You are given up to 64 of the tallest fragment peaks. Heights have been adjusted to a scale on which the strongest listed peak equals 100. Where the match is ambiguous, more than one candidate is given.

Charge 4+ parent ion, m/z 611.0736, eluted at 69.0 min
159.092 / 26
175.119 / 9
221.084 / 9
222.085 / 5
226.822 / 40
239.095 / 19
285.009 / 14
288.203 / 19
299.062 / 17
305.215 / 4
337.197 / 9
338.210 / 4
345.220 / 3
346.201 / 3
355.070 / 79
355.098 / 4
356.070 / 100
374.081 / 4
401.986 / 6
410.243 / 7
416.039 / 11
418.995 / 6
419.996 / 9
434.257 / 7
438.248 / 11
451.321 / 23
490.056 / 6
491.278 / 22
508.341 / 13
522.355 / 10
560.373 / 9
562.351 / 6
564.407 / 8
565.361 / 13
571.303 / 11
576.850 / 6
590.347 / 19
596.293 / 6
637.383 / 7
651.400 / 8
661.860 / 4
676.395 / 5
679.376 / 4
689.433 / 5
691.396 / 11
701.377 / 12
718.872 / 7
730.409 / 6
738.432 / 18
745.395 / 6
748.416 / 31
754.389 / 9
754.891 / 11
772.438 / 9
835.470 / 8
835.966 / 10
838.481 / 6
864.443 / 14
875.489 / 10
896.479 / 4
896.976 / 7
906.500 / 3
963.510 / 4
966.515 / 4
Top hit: (tmtpro)-EGVTGWADTTMLHSEAK(tmtpro) 99%
Chemical formula: C94[13C]14H171N23[15N]4O34S; Bonds covered: 12 of 16; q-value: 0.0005; Neutral mass: 2440.265 Da
Labelled peaks:
y1	451.32
y2	522.36
y3	651.40
y4	738.43
y5	875.49
y5 2+	438.25
y10 2+	718.87
y11 2+	754.39
b1	434.26
b2	491.28
b3	590.35
b4	691.40
b5	748.42
b5-H2O	730.41
a3	562.35
Imm-W	159.09
tag ion	305.22
y11 2+ isotope	754.89

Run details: Proteins were digested with trypsin. Which instrument? Orbitrap Fusion Lumos.